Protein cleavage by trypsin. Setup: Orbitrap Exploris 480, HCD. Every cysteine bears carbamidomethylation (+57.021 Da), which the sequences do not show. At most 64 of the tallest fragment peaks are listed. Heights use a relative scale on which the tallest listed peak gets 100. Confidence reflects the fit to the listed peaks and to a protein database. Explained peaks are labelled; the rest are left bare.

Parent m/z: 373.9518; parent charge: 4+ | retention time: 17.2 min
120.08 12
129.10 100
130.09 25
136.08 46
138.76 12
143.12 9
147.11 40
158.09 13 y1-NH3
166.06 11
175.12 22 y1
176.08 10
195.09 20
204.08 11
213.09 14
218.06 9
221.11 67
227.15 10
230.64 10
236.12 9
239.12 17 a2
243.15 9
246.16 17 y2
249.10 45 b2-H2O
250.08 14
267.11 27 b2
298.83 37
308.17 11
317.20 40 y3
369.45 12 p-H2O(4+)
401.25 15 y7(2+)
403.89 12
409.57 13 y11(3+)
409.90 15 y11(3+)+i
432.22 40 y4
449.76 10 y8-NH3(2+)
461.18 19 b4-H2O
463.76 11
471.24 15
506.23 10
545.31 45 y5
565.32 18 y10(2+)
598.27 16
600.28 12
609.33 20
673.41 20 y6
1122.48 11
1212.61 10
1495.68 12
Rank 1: EHPDVNKKIDAAR
Confidence in the match: secure, 99%
Explained intensity: 39%
Cleavages seen: 9 of 12
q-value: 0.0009
Stretches of unproven order: E1-H2, D4-N6